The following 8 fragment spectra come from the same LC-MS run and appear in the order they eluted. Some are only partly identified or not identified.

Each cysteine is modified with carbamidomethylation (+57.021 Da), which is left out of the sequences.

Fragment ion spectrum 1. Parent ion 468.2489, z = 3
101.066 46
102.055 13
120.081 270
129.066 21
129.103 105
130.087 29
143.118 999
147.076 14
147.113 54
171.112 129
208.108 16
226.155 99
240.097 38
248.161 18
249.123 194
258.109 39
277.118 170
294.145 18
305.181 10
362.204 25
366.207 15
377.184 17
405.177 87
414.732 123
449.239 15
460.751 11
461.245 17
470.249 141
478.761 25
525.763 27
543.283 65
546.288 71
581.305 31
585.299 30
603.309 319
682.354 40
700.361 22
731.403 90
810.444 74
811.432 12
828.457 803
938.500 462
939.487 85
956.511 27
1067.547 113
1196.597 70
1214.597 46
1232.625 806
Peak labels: 102.06 (imm. E), 120.08 (imm. F), 129.10 (y1-H2O), 130.09 (y1-NH3), 143.12 (a2), 147.11 (y1), 171.11 (b2), 226.16 (internal PK), 240.10 (internal EQ-H2O), 248.16 (y2), 249.12 (internal FE-CO), 258.11 (internal EQ), 277.12 (internal FE), 305.18 (y3), 362.20 (y4), 366.21 (y8++), 405.18 (internal FEQ), 414.73 (y9++), 449.24 (y5), 470.25 (y10-NH3++), 478.76 (y10++), 543.28 (y11++), 546.29 (y6), 585.30 (y7-H2O), 603.31 (y7), 731.40 (y8), 810.44 (y9-H2O), 811.43 (y9-NH3), 828.46 (y9), 938.50 (y10-H2O), 939.49 (y10-NH3), 956.51 (y10), 1067.55 (y11-H2O), 1232.63 (y12)
Peptide candidates:
1. GIFEQPKGPSGGTK	high, 99%
Mass error: -0.3 ppm
Intensity explained: 93%
Backbone bonds with an ion: 12 of 13
Protein match: Histone H1 (SMACR_05926, A0A8S8ZTV5)
Measured neutral mass: 1401.725 Da

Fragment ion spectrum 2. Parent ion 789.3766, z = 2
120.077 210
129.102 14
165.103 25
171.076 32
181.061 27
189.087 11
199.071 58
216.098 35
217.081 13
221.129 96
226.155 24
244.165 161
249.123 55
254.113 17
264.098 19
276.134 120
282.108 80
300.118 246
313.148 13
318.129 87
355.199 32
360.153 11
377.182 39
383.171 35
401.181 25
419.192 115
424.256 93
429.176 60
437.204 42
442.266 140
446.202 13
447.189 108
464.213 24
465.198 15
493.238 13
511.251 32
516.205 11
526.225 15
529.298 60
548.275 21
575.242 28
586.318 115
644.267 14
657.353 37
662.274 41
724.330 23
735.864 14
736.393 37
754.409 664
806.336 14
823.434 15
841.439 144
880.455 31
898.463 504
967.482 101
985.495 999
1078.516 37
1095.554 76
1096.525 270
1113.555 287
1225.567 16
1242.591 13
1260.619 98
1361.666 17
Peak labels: 129.10 (y1-H2O), 189.09 (a2), 199.07 (b2-H2O), 216.10 (internal QS), 217.08 (b2), 221.13 (internal TF-CO), 226.16 (y2-H2O), 244.17 (y2), 249.12 (internal TF), 276.13 (internal FQ), 300.12 (b3-H2O), 313.15 (internal GSPA), 318.13 (b3), 360.15 (internal QSGS), 377.18 (internal TFQ), 424.26 (y4-H2O), 437.20 (a4), 442.27 (y4), 447.19 (b4-H2O), 464.21 (internal STFQ), 465.20 (b4), 511.25 (internal PAGSPT), 529.30 (y5), 548.28 (y12-H2O++), 575.24 (b5-H2O), 586.32 (y6), 657.35 (y7), 662.27 (b6-H2O), 736.39 (y8-H2O), 754.41 (y8), 806.34 (b8-H2O), 823.43 (y9-H2O), 841.44 (y9), 880.46 (y10-H2O), 898.46 (y10), 967.48 (y11-H2O), 985.50 (y11), 1096.53 (y12-NH3), 1113.56 (y12), 1260.62 (y13), 1361.67 (y14)
Peptide candidates:
1. ESTFQSGSPAGSPTPK	high, 99%
Mass error: +1.1 ppm
Intensity explained: 84%
Backbone bonds with an ion: 12 of 15
Protein match: Uncharacterized protein (SMACR_02324, A0A8S8ZXC0)
Measured neutral mass: 1576.739 Da

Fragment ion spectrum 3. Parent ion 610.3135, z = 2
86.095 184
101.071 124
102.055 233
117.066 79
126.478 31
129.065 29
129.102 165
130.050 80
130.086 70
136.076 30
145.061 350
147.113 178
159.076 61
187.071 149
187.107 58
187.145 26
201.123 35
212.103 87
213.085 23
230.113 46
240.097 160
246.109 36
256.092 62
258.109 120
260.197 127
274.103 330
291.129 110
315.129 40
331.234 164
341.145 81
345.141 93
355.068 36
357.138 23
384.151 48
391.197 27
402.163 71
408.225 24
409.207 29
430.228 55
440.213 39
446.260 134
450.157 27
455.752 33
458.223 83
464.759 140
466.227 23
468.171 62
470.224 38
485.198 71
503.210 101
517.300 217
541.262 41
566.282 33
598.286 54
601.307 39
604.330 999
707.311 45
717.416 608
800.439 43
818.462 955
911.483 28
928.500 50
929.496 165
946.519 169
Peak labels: 86.10 (imm. L/I), 101.07 (imm. Q), 102.06 (imm. E), 129.10 (y1-H2O), 130.09 (y1-NH3), 147.11 (y1), 159.08 (a2), 187.07 (b2), 212.10 (internal QT-H2O), 230.11 (internal QT), 246.11 (a3), 256.09 (b3-H2O), 274.10 (b3), 345.14 (internal ESQ), 384.15 (b4-H2O), 402.16 (b4), 458.22 (internal TNIE), 464.76 (y8-H2O++), 485.20 (b5-H2O), 503.21 (b5), 601.31 (parent-H2O++), 717.42 (y6), 818.46 (y7), 929.50 (y8-NH3), 946.52 (y8)
Peptide candidates:
1. GESQTNIEITK	medium, 70%
2. GESQTINEITK	very low, 30%
Measured neutral mass: 1218.612 Da

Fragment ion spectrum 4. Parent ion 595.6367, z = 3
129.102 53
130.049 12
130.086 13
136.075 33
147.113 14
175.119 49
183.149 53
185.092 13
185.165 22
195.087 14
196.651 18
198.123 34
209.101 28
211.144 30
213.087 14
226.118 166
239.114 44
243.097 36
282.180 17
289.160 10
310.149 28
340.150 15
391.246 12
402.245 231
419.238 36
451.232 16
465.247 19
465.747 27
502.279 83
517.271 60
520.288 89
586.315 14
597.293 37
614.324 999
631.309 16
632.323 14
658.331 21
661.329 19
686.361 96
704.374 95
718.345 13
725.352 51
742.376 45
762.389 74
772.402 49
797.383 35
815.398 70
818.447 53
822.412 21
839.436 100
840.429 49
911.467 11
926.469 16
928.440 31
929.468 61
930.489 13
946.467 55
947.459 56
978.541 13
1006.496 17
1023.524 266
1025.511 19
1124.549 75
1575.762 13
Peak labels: 175.12 (y1), 183.15 (internal PI-CO), 185.09 (internal PS), 198.12 (internal PQ-CO), 209.10 (internal AH), 211.14 (internal PI), 213.09 (internal PD), 226.12 (internal PQ), 239.11 (internal HT), 243.10 (b2), 282.18 (internal PIA), 289.16 (y2), 310.15 (internal AHT), 340.15 (b3), 402.25 (y3), 419.24 (internal PIAH), 517.27 (y4), 520.29 (internal PIAHT), 597.29 (y5-NH3), 614.32 (y5), 631.31 (y11++), 658.33 (y12-NH3++), 661.33 (b6), 725.35 (y6-NH3), 742.38 (y6), 762.39 (b7), 797.38 (b15-NH3++), 822.41 (y7-NH3), 839.44 (y7), 926.47 (y8), 928.44 (b9-H2O), 946.47 (b9), 1006.50 (y9-NH3), 1023.52 (y9), 1025.51 (b10-H2O), 1124.55 (y10)
Peptide candidates:
1. (ac)-AEPIAHTPSPQPDLNR	high, 99%
Mass error: +1.7 ppm
Intensity explained: 75%
Backbone bonds with an ion: 13 of 15
Protein match: RGS domain-containing protein (SMACR_01612, A0A8S9A565)
Measured neutral mass: 1783.888 Da

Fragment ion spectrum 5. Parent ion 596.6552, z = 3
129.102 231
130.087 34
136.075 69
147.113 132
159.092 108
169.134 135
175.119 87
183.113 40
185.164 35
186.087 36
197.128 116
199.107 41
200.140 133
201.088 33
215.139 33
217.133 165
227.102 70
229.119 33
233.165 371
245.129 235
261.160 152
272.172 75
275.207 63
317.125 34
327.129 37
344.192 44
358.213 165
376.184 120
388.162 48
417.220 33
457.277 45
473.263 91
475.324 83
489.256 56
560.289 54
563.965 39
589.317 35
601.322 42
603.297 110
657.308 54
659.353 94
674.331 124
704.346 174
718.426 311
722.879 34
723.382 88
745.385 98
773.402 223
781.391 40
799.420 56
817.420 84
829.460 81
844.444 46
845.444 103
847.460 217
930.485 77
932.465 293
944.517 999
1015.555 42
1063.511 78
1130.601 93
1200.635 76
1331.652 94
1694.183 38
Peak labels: 129.10 (y1-H2O), 130.09 (y1-NH3), 147.11 (y1), 159.09 (imm. W), 169.13 (a2), 186.09 (internal AN), 197.13 (b2), 199.11 (internal PE-CO), 217.13 (internal PF-CO), 227.10 (internal PE), 233.17 (internal FI-CO), 245.13 (internal PF), 261.16 (internal FI), 275.21 (y2), 317.13 (internal MAN), 344.19 (b3), 358.21 (internal PFI), 388.16 (internal MANA), 457.28 (b4), 475.32 (y4), 560.29 (internal PFIMA), 659.35 (b6), 674.33 (internal PFIMAN), 718.43 (y6), 722.88 (y13++), 773.40 (b7), 829.46 (y7-H2O), 844.44 (b8), 847.46 (y7), 944.52 (y8), 1015.56 (y9), 1200.64 (y11), 1331.65 (y12)
Peptide candidates:
1. VPFIMANAPEGWSLKK	high, 99%
Mass error: -0.1 ppm
Intensity explained: 66%
Backbone bonds with an ion: 12 of 15
Protein match: 2,3-bisphosphoglycerate-independent phosphoglycerate mutase (SMACR_03693, A0A8S9A4J1)
Measured neutral mass: 1786.944 Da

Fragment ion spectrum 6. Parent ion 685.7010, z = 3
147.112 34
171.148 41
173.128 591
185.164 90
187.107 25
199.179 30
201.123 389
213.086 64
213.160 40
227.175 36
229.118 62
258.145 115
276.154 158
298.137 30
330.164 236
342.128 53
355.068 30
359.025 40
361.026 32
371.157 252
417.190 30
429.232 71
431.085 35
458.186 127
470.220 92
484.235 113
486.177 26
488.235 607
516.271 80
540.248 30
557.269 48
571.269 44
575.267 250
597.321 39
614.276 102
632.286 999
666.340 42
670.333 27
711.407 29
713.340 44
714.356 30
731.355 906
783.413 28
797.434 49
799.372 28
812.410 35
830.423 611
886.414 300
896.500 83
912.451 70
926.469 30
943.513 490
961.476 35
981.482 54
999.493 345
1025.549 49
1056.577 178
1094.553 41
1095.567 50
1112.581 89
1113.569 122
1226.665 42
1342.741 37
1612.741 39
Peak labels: 147.11 (y1), 173.13 (a2), 185.16 (internal LV-CO), 187.11 (internal VS), 199.18 (internal II-CO), 201.12 (b2), 213.09 (internal PD), 213.16 (internal LV), 227.18 (internal II), 229.12 (internal VE), 258.15 (y2-H2O), 276.15 (y2), 330.16 (b3), 342.13 (internal PDE), 371.16 (internal PTGD), 429.23 (b4), 470.22 (y4-H2O), 484.24 (internal PTGDI), 488.24 (y4), 516.27 (b5), 575.27 (y5), 597.32 (internal PTGDII), 614.28 (y6-H2O), 632.29 (y6), 713.34 (y7-H2O), 731.36 (y7), 812.41 (y8-H2O), 830.42 (y8), 886.41 (b9), 943.51 (y9), 981.48 (b10-H2O), 999.49 (b10), 1112.58 (b11)
Peptide candidates:
1. TVEVSPTGDIILVVGSPDEK	high, 99%
Mass error: +1.4 ppm
Intensity explained: 83%
Backbone bonds with an ion: 14 of 19
Protein match: BTB domain-containing protein (SMACR_08971, A0A8S8ZC95)
Measured neutral mass: 2054.081 Da

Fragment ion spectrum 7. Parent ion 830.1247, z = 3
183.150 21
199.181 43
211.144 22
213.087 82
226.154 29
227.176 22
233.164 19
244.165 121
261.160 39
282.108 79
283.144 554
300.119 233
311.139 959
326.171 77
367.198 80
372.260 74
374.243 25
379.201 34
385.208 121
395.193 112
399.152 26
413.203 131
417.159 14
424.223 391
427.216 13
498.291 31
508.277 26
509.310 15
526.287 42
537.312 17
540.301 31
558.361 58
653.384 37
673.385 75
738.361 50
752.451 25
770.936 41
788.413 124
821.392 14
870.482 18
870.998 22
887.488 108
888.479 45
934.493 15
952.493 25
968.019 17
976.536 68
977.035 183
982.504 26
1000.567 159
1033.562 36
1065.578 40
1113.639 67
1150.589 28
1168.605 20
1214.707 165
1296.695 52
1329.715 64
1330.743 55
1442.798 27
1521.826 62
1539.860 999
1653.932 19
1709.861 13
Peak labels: 183.15 (internal LP-CO), 199.18 (internal IL-CO), 211.14 (internal LP), 213.09 (internal PD), 226.15 (y2-H2O), 227.18 (internal IL), 233.16 (internal FI-CO), 244.17 (y2), 261.16 (internal FI), 282.11 (internal PDS-H2O), 283.14 (a2), 300.12 (internal PDS), 311.14 (b2), 326.17 (internal LPD), 372.26 (y3), 374.24 (internal FIL), 413.20 (internal LPDS), 417.16 (internal VDDS), 424.22 (b3), 427.22 (internal PLDT), 509.31 (a4), 537.31 (b4), 540.30 (internal PLDTL), 558.36 (y5), 653.38 (internal PLDTLL), 673.39 (y6), 788.41 (y7), 870.48 (y16++), 887.49 (y8), 968.02 (y18-NH3++), 976.54 (y18++), 1000.57 (y9), 1113.64 (y10), 1214.71 (y11), 1329.72 (y12), 1442.80 (y13), 1521.83 (y14-H2O), 1539.86 (y14)
Peptide candidates:
1. YFILPDSLPLDTLLVDDSVKPK	high, 99%
Mass error: +0.4 ppm
Intensity explained: 81%
Backbone bonds with an ion: 16 of 21
Protein match: Small nuclear ribonucleoprotein Sm D1 (SMACR_00442, A0A8S8ZUI7)
Measured neutral mass: 2487.352 Da

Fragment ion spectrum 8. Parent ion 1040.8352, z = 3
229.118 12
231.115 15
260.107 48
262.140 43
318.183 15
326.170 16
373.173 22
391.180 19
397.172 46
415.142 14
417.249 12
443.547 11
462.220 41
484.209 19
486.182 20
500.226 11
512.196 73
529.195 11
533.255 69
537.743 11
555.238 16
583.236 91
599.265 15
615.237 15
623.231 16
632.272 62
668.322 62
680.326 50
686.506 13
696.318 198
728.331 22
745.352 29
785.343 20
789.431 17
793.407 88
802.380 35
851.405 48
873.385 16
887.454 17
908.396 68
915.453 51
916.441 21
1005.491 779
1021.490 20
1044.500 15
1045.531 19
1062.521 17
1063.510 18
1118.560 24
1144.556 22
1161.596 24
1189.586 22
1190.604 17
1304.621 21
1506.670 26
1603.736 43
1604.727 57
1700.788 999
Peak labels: 229.12 (internal VE), 231.12 (internal VM), 260.11 (internal MQ), 262.14 (y2), 326.17 (internal IPD), 373.17 (y3-H2O), 391.18 (y3), 397.17 (internal PPSD), 415.14 (internal PSDD), 417.25 (internal GLFV), 462.22 (y4), 484.21 (b5-NH3), 486.18 (internal PSDDA), 512.20 (internal PPSDD), 533.26 (y5), 583.24 (internal PPSDDA), 599.27 (internal PSDDAI), 615.24 (b6-NH3), 632.27 (b6), 680.33 (y6), 728.33 (b7-NH3), 745.35 (b7), 785.34 (b8-NH3), 793.41 (y7), 802.38 (b8), 915.45 (b9), 1005.49 (y9), 1021.49 (y19-NH3++), 1044.50 (b10-H2O), 1062.52 (b10), 1118.56 (y10), 1144.56 (b11-NH3), 1161.60 (b11), 1304.62 (y12), 1506.67 (y14), 1603.74 (y15), 1604.73 (y15 M+1), 1700.79 (y16)
Peptide candidates:
1. SAVENMIGLFVMQPPSDDAIPDLFAAEDK	high, 99%
Mass error: +0.2 ppm
Intensity explained: 83%
Backbone bonds with an ion: 18 of 28
Protein match: DUF2433 domain-containing protein (SMACR_00681, A0A8S8ZWR2)
Measured neutral mass: 3119.484 Da

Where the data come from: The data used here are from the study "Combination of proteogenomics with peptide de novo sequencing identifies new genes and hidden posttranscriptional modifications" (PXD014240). Sample: Sordaria macrospora. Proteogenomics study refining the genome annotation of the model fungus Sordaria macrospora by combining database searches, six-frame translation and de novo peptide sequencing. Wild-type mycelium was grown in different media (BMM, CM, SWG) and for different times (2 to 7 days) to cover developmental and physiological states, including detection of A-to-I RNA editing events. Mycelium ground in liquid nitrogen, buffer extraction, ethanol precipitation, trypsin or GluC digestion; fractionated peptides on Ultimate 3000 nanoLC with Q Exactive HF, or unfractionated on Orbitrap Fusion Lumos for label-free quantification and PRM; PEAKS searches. Protein cleavage by trypsin.